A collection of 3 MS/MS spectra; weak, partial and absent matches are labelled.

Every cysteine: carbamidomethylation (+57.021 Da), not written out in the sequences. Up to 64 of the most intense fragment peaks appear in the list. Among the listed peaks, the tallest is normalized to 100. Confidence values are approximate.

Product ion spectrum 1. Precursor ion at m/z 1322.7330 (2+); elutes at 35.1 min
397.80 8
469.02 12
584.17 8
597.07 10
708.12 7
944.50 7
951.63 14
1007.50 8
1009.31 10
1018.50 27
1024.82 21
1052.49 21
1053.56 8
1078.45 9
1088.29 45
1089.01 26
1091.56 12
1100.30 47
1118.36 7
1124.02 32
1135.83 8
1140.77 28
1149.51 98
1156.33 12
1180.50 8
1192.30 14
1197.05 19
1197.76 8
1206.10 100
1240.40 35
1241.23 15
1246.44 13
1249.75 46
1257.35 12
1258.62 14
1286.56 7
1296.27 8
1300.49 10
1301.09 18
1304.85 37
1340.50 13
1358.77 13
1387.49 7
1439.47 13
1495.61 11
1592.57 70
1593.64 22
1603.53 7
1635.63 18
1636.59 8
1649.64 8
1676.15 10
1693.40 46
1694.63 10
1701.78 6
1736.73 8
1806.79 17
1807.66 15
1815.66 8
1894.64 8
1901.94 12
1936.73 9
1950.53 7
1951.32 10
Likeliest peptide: GQVLAKPGSITPHTTFTAEVYVLSK
Estimated confidence: high
Error: +9.2 ppm
Share of listed intensity explained: 66%
Fragment assignments:
b5: 469.02
b6: 597.07
y6: 708.12
y9: 1009.31
b20 2+: 1018.50
b11: 1052.49
b11 M+1: 1053.56
y20 2+: 1088.29
b21 2+: 1100.30
y21 2+: 1124.02
b12: 1149.51
y10: 1156.33
y22 2+: 1180.50
b23 2+: 1206.10
y11-NH3 or b24-H2O 2+: 1240.40
b24 2+: 1249.75
y11: 1257.35
a13: 1258.62
b13: 1286.56
y12-H2O: 1340.50
y12: 1358.77
b14: 1387.49
y13: 1495.61
y14: 1592.57
y14 M+1: 1593.64
b16: 1635.63
b16 M+1: 1636.59
y15: 1693.40
b17: 1736.73
y16: 1806.79
b19: 1936.73

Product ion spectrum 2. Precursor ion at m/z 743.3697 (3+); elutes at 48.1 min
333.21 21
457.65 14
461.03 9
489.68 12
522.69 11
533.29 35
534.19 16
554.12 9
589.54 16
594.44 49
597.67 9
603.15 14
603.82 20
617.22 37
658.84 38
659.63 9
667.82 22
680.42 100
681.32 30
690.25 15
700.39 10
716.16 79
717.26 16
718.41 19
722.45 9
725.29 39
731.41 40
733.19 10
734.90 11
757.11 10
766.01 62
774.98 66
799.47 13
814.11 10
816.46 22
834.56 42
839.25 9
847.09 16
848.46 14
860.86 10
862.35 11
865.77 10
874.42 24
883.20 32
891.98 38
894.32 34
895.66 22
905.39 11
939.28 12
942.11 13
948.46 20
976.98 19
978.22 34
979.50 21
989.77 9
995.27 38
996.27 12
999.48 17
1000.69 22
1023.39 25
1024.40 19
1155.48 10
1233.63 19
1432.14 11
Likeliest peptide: QTDKPFM(+15.99)MPIEDVFSITGR
Estimated confidence: low
Runners-up: QTDKPFMM(+15.99)PIEDVFSITGR [low]
These differ only in where the modification sits.
Fragment assignments, taking the likeliest candidate:
y3: 333.21
y5: 533.29
y5 M+1: 534.19
b10-H2O 2+: 594.44
b10 2+: 603.15
y11 2+: 617.22
b11-H2O 2+: 658.84
b11 2+: 667.82
y6: 680.42
y6 M+1: 681.32
b12 2+: 725.29
b13-H2O 2+: 766.01
b13 2+: 774.98
b14 2+: 848.46
b15 2+: 891.98
y8: 894.32
b16 2+: 948.46
b8: 995.27
b8 M+1: 996.27
y9: 1023.39
y9 M+1: 1024.40
y11: 1233.63

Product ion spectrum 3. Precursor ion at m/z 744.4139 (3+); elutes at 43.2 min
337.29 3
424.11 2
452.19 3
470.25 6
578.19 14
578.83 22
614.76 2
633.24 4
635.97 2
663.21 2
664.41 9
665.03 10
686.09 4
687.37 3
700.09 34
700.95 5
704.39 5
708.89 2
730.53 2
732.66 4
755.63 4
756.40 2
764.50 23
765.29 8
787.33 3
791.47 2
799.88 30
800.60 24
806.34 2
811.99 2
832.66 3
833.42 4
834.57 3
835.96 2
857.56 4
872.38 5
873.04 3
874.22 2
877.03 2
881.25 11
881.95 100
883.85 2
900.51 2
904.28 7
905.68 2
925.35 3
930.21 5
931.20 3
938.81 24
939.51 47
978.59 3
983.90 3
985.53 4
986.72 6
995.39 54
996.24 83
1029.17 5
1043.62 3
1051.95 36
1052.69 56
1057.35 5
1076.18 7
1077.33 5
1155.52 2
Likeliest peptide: KLLDYAEAGDNVGALLRGVTR
Estimated confidence: high
Error: +5.8 ppm
Share of listed intensity explained: 51%
Fragment assignments:
b4-H2O: 452.19
b4: 470.25
y11 2+: 578.83
b5: 633.24
y12 2+: 635.97
y13 2+: 664.41
b6-NH3: 687.37
y14 2+: 700.09
b6: 704.39
y15 2+: 764.50
y16 2+: 799.88
b7: 833.42
y17 2+: 881.95
b17 2+: 900.51
b8: 904.28
y18 2+: 938.81
b19 2+: 978.59
y19 2+: 995.39
b20 2+: 1029.17
y20 2+: 1051.95
y11: 1155.52

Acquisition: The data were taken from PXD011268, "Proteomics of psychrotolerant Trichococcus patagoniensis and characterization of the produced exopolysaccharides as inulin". Sample species: Trichococcus patagoniensis. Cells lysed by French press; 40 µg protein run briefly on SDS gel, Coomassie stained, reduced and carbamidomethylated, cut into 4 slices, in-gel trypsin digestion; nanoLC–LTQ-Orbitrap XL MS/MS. Cleaved with trypsin. Note that fragmentation was by CID. MS2 resolution: low (0.5 m/z tolerance).